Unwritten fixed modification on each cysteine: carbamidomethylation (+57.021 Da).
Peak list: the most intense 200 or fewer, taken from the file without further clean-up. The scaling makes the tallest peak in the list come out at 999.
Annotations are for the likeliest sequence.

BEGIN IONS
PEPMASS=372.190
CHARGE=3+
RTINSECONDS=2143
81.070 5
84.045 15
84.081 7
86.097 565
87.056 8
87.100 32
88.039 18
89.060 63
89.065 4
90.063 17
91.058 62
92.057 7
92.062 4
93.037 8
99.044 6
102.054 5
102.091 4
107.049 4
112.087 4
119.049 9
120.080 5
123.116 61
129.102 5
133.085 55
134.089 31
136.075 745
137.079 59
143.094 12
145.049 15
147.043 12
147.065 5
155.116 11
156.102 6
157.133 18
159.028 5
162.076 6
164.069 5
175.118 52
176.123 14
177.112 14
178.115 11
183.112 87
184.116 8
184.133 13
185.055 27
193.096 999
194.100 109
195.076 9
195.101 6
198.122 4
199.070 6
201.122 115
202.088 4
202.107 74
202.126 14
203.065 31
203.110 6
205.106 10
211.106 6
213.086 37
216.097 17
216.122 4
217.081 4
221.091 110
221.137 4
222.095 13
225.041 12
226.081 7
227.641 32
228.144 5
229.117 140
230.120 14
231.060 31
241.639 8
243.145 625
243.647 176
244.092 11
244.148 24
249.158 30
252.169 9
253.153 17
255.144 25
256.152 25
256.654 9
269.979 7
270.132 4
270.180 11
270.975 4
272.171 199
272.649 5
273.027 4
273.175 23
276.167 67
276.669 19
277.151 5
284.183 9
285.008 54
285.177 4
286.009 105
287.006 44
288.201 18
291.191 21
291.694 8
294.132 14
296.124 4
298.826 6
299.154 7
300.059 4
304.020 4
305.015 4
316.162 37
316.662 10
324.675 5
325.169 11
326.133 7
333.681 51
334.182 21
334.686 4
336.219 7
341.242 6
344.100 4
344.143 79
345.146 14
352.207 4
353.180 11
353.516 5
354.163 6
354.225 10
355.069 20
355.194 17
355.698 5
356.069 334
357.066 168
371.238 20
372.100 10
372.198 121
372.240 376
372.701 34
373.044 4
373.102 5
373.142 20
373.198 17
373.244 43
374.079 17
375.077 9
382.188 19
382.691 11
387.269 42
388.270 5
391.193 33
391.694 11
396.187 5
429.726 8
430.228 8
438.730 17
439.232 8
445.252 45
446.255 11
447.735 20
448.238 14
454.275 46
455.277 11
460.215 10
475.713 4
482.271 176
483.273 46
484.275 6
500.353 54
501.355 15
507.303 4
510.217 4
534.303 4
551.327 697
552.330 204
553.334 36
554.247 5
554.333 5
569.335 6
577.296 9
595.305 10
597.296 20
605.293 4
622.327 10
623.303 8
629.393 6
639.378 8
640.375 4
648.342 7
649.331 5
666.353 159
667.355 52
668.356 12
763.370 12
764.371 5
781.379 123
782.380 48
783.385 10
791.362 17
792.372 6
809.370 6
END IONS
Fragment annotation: L/I immonium (86.097), L/I immonium isotope (87.100), D immonium (88.039), R-17 immonium (112.087), Y immonium (136.075), Y immonium isotope (137.079), int T(-h2o)V-28 (155.116), y1 (175.118), y1 isotope (176.123), int T(-h2o)V (183.112), int T(-h2o)V isotope (184.116), a2 (193.096), a2 isotope (194.100), a2 2nd isotope (195.101), int LD-28 (201.122), int LD-28 isotope (202.126), int DD-28 (203.065), int DP (213.086), b2 (221.091), b2 isotope (222.095), y4(2+) (227.641), y4(2+) isotope (228.144), int LD (229.117), int LD isotope (230.120), int DD (231.060), int YL-28 (249.158), y2-17 (255.144), y2 (272.171), y2 isotope (273.175), y5(2+) (276.167), y5(2+) isotope (276.669), int YL (277.151), int DPT(-h2o) (296.124), y8(3+) (298.826), b3-18 (316.162), y6-18(2+) (324.675), y6-17(2+) (325.169), y6(2+) (333.681), y6(2+) isotope (334.182), y6(2+) 2nd isotope (334.686), int LDD (344.143), int LDD isotope (345.146), y9(3+) (353.180), y9(3+) isotope (353.516), y7-18(2+) (382.188), y7-18(2+) isotope (382.691), y7(2+) (391.193), y7(2+) isotope (391.694), y8-18(2+) (438.730), y8-18(2+) isotope (439.232), y8(2+) (447.735), y8(2+) isotope (448.238), y4 (454.275), y4 isotope (455.277), y5-17 (534.303), y5 (551.327), y5 isotope (552.330), y5 2nd isotope (553.334), y5 3rd isotope (554.333), y6-18 (648.342), y6-17 (649.331), y6 (666.353), y6 isotope (667.355), y6 2nd isotope (668.356), y7-18 (763.370), y7-18 isotope (764.371), y7 (781.379), y7 isotope (782.380), y7 2nd isotope (783.385)
Likeliest peptide: GYLDDPT(-h2o)VPR (prob. 85%)
Molecular formula: C50H75N13O16
Calculated mass: 1113.5455 Da
Species: Homo sapiens
Measured neutral mass: 1113.548 Da
Residues whose order the peaks leave open: T7-V8

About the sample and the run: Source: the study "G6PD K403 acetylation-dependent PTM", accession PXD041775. Organism of origin: Homo sapiens. The sample: strain: HEK293T; material: immunoprecipitated Flag-tagged G6PD (gel band); extract: anti-Flag immunoprecipitation, in-gel tryptic digest. Protease for the digest: trypsin. Instrument: Q Exactive; fragmentation: HCD.